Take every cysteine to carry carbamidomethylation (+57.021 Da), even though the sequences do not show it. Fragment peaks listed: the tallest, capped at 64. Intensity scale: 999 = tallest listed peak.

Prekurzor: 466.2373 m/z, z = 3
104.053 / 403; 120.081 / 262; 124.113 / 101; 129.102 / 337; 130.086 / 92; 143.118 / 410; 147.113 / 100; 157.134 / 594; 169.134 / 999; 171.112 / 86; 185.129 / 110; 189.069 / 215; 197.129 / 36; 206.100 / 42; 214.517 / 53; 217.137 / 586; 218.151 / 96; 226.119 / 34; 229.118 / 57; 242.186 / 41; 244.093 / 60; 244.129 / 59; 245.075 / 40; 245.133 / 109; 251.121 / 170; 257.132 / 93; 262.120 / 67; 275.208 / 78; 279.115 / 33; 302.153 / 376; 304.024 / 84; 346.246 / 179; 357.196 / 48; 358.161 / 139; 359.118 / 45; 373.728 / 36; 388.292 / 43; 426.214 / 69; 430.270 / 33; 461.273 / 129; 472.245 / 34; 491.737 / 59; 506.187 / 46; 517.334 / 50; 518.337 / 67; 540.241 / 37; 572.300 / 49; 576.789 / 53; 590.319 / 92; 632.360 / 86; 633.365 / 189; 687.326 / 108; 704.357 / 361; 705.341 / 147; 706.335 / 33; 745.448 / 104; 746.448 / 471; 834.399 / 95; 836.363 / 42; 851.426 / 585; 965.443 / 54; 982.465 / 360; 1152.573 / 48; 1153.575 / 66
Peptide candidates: {"IMGLMFNEDKAK": "99%"}
Mods: none | Elemental formula: C61H101N15O18S2 | Precursor mass error: +0.7 ppm | Share of listed intensity explained: 60% | Bond coverage: 10 of 11 | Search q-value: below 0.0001 | Source protein: Chaperone protein DnaK (dnaK, A0AAI8MM49) | Position in protein: 72-83 | Protein's organism: Helicobacter cinaedi | Residues whose order the peaks leave open: I1-M2
Fragment assignments: imm. M (104.05), imm. F (120.08), y1-H2O (129.10), y1-NH3 (130.09), internal GL-CO (143.12), y1 (147.11), internal GL (171.11), internal MG (189.07), a2 (217.14), y2 (218.15), internal NE (244.09), internal DK (244.13), internal ED (245.08), b2 (245.13), internal MF-CO (251.12), internal FN (262.12), internal MF (279.12), b3 (302.15), y3 (346.25), internal NED (359.12), y7^2+ (426.21), y4 (461.27), y8^2+ (491.74), internal FNED (506.19), y5-H2O (572.30), y10^2+ (576.79), y5 (590.32), y6-NH3 (687.33), y6 (704.36), y7-NH3 (834.40), y7 (851.43), y8-NH3 (965.44), y8 (982.47), y10 (1152.57), y10 M+1 (1153.58)

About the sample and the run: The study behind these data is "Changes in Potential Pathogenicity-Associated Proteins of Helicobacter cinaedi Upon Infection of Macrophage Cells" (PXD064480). The sample was prepared from Helicobacter cinaedi CCUG 18818 = ATCC BAA-847. Proteome of Helicobacter cinaedi strain BAA-847 was profiled under standard culture conditions and after 24 h infection of M1-type macrophages derived from donor blood, to find proteins linked to pathogenicity and foam cell formation. Sample conditions: strain: ATCC BAA-847. enzyme=trypsin. The instrument used was Q Exactive HF.